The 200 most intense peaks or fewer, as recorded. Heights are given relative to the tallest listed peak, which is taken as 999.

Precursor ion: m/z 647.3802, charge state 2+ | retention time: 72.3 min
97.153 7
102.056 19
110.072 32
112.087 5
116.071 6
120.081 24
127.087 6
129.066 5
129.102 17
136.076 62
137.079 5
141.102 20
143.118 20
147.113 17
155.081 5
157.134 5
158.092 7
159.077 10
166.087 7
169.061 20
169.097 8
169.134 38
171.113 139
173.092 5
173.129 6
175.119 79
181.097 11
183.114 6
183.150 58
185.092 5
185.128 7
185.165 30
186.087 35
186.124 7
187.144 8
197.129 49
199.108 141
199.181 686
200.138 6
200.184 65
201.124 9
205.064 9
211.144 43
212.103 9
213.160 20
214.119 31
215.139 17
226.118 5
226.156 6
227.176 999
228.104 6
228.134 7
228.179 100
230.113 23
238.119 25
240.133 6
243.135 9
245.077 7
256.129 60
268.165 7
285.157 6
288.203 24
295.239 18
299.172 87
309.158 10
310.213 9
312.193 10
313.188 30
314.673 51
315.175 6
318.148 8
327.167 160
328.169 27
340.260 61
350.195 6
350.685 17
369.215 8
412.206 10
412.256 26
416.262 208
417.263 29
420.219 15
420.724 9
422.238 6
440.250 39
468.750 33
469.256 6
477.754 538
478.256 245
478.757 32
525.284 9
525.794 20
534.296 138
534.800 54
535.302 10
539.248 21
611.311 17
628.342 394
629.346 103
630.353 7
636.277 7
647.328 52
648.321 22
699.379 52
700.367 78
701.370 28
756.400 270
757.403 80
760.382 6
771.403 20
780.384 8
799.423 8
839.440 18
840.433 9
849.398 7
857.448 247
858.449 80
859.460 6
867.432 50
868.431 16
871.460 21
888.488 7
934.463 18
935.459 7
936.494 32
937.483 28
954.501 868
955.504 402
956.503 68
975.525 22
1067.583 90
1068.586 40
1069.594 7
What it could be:
1. LILPTGAPDGALR [confident, 99%]
Chemical formula: C58H100N16O17
Theoretical neutral mass: 1292.7452 Da
Error: +0.5 ppm
Intensity explained: 85%
Cleavages seen: 9 of 12
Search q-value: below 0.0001
Protein match: Alpha-2-macroglobulin domain protein (Pden_2364, A1B4L0)
Position in protein: 1141-1153
Taxon: Paracoccus denitrificans
Assignments: 112.087 -> Imm-R-NH3 | 129.066 -> int. GA | 141.102 -> int. AP-CO | 157.134 -> int. AL-CO | 158.092 -> y1-NH3 | 159.077 -> int. TG | 169.097 -> int. AP | 171.113 -> int. PT-CO | 175.119 -> y1 | 181.097 -> int. PT-H2O | 183.150 -> int. LP-CO | 185.128 -> int. AL | 199.108 -> int. PT | 199.181 -> a2 | 200.184 -> a2 iso1 | 211.144 -> int. LP | 212.103 -> int. TGA-H2O | 226.118 -> int. GAP | 227.176 -> b2 | 228.179 -> b2 iso1 | 230.113 -> int. TGA | 238.119 -> int. PTG-H2O | 256.129 -> int. PTG | 288.203 -> y2 | 312.193 -> int. LPT | 314.673 -> y6^2 | 315.175 -> y6^2 iso1 | 327.167 -> int. PTGA | 328.169 -> int. PTGA iso1 | 340.260 -> b3 | 350.195 -> y7^2 | 369.215 -> int. LPTG | 416.262 -> y4 | 417.263 -> y4 iso1 | 420.219 -> y9-H2O^2 | 420.724 -> y9-H2O^2 iso1 | 468.750 -> y10-H2O^2 | 477.754 -> y10^2 | 478.256 -> y10^2 iso1 | 478.757 -> y10^2 iso2 | 534.296 -> y11^2 | 534.800 -> y11^2 iso1 | 535.302 -> y11^2 iso2 | 539.248 -> int. PTGAPD | 611.311 -> y6-NH3 | 628.342 -> y6 | 629.346 -> y6 iso1 | 630.353 -> y6 iso2 | 699.379 -> y7 | 756.400 -> y8 | 757.403 -> y8 iso1 | 839.440 -> y9-H2O | 857.448 -> y9 | 858.449 -> y9 iso1 | 859.460 -> y9 iso2 | 936.494 -> y10-H2O | 937.483 -> y10-NH3 | 954.501 -> y10 | 955.504 -> y10 iso1 | 956.503 -> y10 iso2 | 1067.583 -> y11 | 1068.586 -> y11 iso1 | 1069.594 -> y11 iso2

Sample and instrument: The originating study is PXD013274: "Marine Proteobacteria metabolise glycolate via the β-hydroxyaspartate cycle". The sample material stems from Paracoccus denitrificans PD1222. Conditions of this sample: strain: PD1222; material: cells; time: mid-exponential phase; extract: SDS lysate, tryptic peptides (SP3). Peptides were generated by digestion with trypsin. Data were collected on Q Exactive.